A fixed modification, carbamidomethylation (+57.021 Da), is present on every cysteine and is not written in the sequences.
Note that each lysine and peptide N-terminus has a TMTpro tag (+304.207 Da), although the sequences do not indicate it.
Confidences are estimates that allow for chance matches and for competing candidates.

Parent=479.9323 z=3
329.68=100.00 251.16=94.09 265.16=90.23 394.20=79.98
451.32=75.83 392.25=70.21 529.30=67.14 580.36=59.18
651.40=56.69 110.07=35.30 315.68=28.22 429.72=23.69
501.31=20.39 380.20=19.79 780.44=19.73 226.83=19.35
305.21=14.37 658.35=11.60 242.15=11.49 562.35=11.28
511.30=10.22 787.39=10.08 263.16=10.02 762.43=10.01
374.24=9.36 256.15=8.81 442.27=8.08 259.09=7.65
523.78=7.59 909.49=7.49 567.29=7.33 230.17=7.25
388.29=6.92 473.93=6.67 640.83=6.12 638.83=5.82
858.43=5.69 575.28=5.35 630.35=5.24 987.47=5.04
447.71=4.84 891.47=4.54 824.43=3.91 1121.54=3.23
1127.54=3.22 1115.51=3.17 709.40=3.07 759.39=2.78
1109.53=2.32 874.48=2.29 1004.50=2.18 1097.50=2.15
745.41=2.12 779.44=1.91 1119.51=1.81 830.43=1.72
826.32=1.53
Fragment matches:
m/z 451.32: y1+ +K
m/z 580.36: y2+ +E
m/z 651.40: y3+ +A
m/z 780.44: y4+ +E
m/z 909.49: y5+ +E
m/z 523.78: y6++ +H
m/z 392.25: b1+ +S
m/z 529.30: b2+ +H
m/z 265.16: b2++
m/z 658.35: b3+ +E
m/z 329.68: b3++
m/z 787.39: b4+ +E
m/z 394.20: b4++
m/z 858.43: b5+ +A
m/z 429.72: b5++
m/z 987.47: b6+ +E
m/z 562.35: y2-H2O+
m/z 762.43: y4-H2O+
m/z 891.47: y5-H2O+
m/z 511.30: b2-H2O+
m/z 256.15: b2-H2O++
m/z 501.31: a2+
m/z 630.35: a3+
m/z 759.39: a4+
m/z 830.43: a5+
m/z 473.93: prec-H2O+++
m/z 259.09: EE internal
m/z 110.07: H immonium
m/z 305.21: intact tag
Peptide call: SHEEAEK (confident, 99%)
Mods: only the fixed ones
Molecular formula: C49[13C]14H102N12[15N]4O21
Precursor error: -0.4 ppm
Share of listed intensity explained: 75%
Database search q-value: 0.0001
From protein: RNA polymerase sigma factor (rp32, Q6MI57)
Position in protein: 61-67
Precursor neutral mass: 1436.775 Da
Order not shown by the fragments: none

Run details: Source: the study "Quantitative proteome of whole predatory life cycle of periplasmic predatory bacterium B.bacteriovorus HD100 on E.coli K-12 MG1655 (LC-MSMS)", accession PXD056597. The material is from Bdellovibrio bacteriovorus HD100. Experimental condition: strain: HD100 and K-12 MG1655; material: cell pellet; genotype: wild type; medium: Ca/HEPES buffer. Proteins were proteolysed with trypsin. What were the spectra measured on? Orbitrap Fusion Lumos.